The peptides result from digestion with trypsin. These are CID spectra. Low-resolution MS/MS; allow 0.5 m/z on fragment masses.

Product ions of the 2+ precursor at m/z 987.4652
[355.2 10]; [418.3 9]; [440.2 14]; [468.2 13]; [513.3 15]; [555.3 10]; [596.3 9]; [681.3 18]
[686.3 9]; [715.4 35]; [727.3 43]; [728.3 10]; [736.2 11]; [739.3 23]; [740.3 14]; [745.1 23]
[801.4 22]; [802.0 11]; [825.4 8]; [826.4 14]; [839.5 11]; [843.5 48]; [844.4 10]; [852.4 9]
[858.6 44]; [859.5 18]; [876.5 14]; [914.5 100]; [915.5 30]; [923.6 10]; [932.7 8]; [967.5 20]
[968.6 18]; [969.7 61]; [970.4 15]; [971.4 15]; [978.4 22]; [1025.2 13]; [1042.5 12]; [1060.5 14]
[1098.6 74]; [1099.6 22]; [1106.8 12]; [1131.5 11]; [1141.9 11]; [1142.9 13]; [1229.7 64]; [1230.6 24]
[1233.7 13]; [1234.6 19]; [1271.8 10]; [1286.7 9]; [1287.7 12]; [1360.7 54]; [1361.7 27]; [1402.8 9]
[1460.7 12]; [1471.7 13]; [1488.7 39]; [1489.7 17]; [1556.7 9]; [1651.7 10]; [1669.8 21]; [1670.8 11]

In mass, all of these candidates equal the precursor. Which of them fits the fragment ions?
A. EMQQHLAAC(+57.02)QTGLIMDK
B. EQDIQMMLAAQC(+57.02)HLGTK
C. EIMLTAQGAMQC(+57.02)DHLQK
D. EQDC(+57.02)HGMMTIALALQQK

Chosen: B (EQDIQMMLAAQC(+57.02)HLGTK). Matched b and y ions: 1 for A, 18 for B, 4 for C and 4 for D.

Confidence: 0.99
Peak labels:
418.3: y4
555.3: y5
715.4: y6
843.5: y7
914.5: y8
1098.6: y10
1229.7: y11
1360.7: y12
1488.7: y13
745.1: y13²⁺
801.4: y14²⁺
876.5: b7
1060.5: b9
1131.5: b10
1556.7: b13
1669.8: b14
825.4: y7-H2O
826.4: y7-NH3
967.5: y9-H2O
1471.7: y13-NH3
355.2: b3-H2O
468.2: b4-H2O
596.3: b5-H2O
727.3: b6-H2O
971.4: b8-H2O
1042.5: b9-H2O
1651.7: b14-H2O
978.4: prec-H2O²⁺
844.4: y7+i
915.5: y8+i
1099.6: y10+i
1230.6: y11+i
1361.7: y12+i
1489.7: y13+i
1670.8: b14+i